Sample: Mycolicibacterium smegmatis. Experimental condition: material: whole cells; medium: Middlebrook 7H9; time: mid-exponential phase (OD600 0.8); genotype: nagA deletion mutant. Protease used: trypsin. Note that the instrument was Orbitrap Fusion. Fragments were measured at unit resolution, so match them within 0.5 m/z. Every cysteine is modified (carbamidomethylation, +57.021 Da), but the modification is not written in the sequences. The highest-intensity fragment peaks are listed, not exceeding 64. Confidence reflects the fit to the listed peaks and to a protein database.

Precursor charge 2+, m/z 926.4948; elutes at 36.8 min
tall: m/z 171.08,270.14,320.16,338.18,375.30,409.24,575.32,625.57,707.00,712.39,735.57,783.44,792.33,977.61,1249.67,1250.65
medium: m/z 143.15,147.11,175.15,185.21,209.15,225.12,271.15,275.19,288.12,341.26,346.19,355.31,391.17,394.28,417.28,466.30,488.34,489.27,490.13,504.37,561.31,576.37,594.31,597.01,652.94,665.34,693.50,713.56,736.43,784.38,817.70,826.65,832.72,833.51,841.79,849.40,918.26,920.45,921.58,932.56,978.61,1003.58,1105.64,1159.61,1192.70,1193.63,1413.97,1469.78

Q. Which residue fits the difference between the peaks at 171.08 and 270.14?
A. gap=99.06; residue=valine (V); residue mass=99.07

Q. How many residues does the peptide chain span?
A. Residue count: 18.

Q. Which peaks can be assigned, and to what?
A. 175.15 -> y1 +R, 288.12 -> y2 +L, 375.30 -> y3 +S, 488.34 -> y4 +L, 575.32 -> y5 +S, 712.39 -> y6 +H, 783.44 -> y7 +A, 920.45 -> y8 +H, 977.61 -> y9 +G, 1105.64 -> y10 +Q, 1192.70 -> y11 +S, 597.01 -> y11++, 1249.67 -> y12 +G, 625.57 -> y12++, 707.00 -> y13++ +Y, 1469.78 -> y14 +G, 735.57 -> y14++, 792.33 -> y15++ +I, 171.08 -> b2 +VA, 270.14 -> b3 +V, 932.56 -> b10, 143.15 -> a2, 355.31 -> a4, 576.37 -> y5 isotope, 713.56 -> y6 isotope, 784.38 -> y7 isotope, 978.61 -> y9 isotope, 1193.63 -> y11 isotope, 1250.65 -> y12 isotope

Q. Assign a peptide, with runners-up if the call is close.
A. VAVIGYGSQGHAHSLSLR
Chance of being right: 99%
Could also be: none found

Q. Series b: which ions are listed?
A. b2, b3 and b10.

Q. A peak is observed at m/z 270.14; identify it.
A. m/z 270.14 represents b3, namely the first 3 residues (VAV), charge 1+.

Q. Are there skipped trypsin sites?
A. No site was missed.

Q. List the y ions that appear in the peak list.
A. y1, y2, y3, y4, y5, y6, y7, y8, y9, y10, y11, y12, y13, y14 and y15.